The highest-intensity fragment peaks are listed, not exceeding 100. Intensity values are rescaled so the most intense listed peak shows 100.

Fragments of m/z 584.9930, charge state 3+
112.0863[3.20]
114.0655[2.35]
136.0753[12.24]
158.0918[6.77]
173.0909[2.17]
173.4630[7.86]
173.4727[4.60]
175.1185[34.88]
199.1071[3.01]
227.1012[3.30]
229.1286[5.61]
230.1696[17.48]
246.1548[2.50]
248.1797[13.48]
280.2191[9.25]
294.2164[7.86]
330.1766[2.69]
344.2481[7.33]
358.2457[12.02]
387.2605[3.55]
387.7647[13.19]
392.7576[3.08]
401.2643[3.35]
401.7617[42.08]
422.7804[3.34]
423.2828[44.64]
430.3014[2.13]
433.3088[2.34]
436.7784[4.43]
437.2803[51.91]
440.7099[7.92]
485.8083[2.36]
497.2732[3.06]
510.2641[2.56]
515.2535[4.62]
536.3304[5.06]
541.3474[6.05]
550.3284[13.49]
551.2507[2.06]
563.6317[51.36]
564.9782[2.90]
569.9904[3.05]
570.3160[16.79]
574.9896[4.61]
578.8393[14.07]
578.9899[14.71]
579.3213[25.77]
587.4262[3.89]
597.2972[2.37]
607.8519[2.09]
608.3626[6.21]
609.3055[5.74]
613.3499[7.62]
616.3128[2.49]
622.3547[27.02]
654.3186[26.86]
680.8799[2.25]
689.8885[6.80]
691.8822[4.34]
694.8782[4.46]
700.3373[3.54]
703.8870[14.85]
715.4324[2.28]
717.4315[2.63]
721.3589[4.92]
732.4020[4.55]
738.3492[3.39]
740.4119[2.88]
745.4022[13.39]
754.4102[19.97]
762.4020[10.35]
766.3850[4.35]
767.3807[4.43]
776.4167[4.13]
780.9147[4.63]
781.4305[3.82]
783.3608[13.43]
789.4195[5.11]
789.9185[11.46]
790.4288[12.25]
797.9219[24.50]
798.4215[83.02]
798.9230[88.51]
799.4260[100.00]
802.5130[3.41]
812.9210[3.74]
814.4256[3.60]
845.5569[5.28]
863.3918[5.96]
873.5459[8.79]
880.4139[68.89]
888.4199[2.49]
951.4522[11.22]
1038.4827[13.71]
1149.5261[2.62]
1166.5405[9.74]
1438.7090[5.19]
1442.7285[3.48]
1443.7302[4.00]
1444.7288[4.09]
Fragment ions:
- 175.1185: y1
- 246.1548: y2
- 510.2641: y4
- 597.2972: y5
- 654.3186: y6
- 783.3608: y7
- 880.4139: y8
- 440.7099: y8 2+
- 951.4522: y9
- 1038.4827: y10
- 1166.5405: y11
- 587.4262: b1
- 294.2164: b1 2+
- 358.2457: b2 2+
- 802.5130: b3
- 401.7617: b3 2+
- 873.5459: b4
- 437.2803: b4 2+
- 485.8083: b5 2+
- 550.3284: b6 2+
- 578.8393: b7 2+
- 622.3547: b8 2+
- 703.8870: b9 2+
- 754.4102: b10 2+
- 158.0918: y1-NH3
- 229.1286: y2-NH3
- 330.1766: y3-NH3
- 863.3918: y8-NH3
- 392.7576: b3-H2O 2+
- 613.3499: b8-H2O 2+
- 694.8782: b9-H2O 2+
- 745.4022: b10-H2O 2+
- 780.9147: b11-H2O 2+
- 845.5569: a4
- 578.9899: precursor-H2O 3+
- 579.3213: precursor-NH3 3+
- 173.0909: TA internal
- 199.1071: PE-CO internal
- 227.1012: PE internal
- 112.0863: imm R-NH3
- 136.0753: imm Y
- 230.1696: cleaved tag
Match: (tmt)-K(tmt)QSAPEGSYTAR
Confidence: very high, 99%
Calculated mass: 1751.9572 Da | Matched intensity: 46% | Bond coverage: 11 of 11 | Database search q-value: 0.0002 | Organism: Chaetomium thermophilum | Measured neutral mass: 1751.957 Da | Residues the ladder does not order: none

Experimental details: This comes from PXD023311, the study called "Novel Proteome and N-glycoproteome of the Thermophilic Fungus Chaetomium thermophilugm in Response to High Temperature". The biological material was derived from Thermochaetoides thermophila. Sample conditions: strain: CGMCC 3.17990; material: mycelium; medium: CCM medium; time: 3 days growth; temperature: 30, 50 and 55 °C mixed in one TMT set; fraction: 9. Enzyme: trypsin. Instrument used: Q Exactive Plus. Fragmentation used: HCD.